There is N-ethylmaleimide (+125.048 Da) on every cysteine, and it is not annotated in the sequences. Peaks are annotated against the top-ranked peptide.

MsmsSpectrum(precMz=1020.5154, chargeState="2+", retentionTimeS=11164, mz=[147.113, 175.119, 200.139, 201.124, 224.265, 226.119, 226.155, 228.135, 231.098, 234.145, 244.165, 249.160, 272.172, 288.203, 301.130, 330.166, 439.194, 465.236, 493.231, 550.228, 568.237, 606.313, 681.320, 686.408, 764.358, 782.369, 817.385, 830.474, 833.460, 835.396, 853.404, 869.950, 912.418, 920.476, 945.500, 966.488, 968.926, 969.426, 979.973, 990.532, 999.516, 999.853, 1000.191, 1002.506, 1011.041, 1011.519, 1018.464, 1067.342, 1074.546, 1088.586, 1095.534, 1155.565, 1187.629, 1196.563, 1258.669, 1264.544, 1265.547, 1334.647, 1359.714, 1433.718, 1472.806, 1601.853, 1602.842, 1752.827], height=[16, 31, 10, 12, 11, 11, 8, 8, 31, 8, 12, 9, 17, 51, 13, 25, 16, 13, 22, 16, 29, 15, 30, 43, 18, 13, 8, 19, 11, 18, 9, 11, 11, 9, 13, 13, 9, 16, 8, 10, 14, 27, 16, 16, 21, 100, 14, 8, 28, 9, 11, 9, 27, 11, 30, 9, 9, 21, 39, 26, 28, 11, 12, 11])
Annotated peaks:
  175.119 y1 +R
  288.203 y2 +L
  830.474 y7
  945.500 y8 +D
  1074.546 y9 +E
  1187.629 y10 +L
  1258.669 y11 +A
  1359.714 y12 +T
  1472.806 y13 +L
  1601.853 y14 +E
  869.950 y15 2+ +H
  920.476 y16 2+ +T
  439.194 b4
  568.237 b5 +E
  681.320 b6 +L
  782.369 b7 +T
  853.404 b8 +A
  966.488 b9 +L
  1095.534 b10 +E
  1752.827 b16
  550.228 b5-H2O
  764.358 b7-H2O
  835.396 b8-H2O
  1011.519 precursor-H2O 2+
  200.139 int. VQ-CO
  228.135 int. VQ
Hits:
1. (ac)-ASTHELTALEDSVQLDLR, probability 0.75
2. something else, probability 0.25
Precursor neutral mass: 2039.016 Da

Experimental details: The specimen is from Drosophila melanogaster. Experimental condition: strain: S2R+; material: cells; genotype: control knockdown (lacZ dsRNA). Digestion was done with trypsin. Fragmentation was carried out by HCD, with Q Exactive Plus as the instrument.